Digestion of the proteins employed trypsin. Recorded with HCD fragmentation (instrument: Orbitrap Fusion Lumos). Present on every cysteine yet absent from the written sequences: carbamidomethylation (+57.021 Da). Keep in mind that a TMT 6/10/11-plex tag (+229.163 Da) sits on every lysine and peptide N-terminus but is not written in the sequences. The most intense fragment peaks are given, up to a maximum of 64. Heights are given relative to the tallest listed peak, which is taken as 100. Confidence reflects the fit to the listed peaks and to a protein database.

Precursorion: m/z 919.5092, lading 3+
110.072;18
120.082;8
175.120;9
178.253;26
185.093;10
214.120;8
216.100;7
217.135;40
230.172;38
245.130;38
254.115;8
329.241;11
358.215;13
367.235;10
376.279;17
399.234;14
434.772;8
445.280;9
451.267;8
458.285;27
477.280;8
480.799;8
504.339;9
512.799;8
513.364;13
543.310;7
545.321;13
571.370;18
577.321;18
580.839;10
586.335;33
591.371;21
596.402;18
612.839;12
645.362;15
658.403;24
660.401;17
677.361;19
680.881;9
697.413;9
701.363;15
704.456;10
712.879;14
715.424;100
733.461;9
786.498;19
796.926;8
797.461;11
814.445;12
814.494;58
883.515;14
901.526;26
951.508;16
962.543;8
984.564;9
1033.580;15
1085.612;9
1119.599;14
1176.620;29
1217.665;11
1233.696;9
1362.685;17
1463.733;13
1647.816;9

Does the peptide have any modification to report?
Yes. To be listed: oxidation on M4.

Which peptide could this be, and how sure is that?
IAVM(+15.99)HVGAEAEAVSIAEELSQK
Match probability: 0.99

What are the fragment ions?
y1 (376.279) | y2 (504.339) | y3 (591.371) | y4 (704.456) | y6 (962.543) | y7 (1033.580) | y9 (1233.696) | b3 (513.364) | b4 (660.401) | b5 (797.461) | b5^2 (399.234) | b7^2 (477.280) | b8^2 (512.799) | b9^2 (577.321) | b10^2 (612.839) | b11^2 (677.361) | b12^2 (712.879) | b4-CH4SO (596.402) | b5-CH4SO (733.461) | b14-H2O^2 (796.926) | Imm-H (110.072) | cleaved tag (230.172)
Probably co-isolated: VELSGVSTTNVNLPFITM(+15.99)TGEGPAHLDM(+15.99)NITR, charge 4, m/z 919.73; its peaks: y1 (175.120) | b2 (458.285) | b3 (571.370) | b4 (658.403) | b5 (715.424) | b6 (814.494) | b7 (901.526) | b10 (1217.665)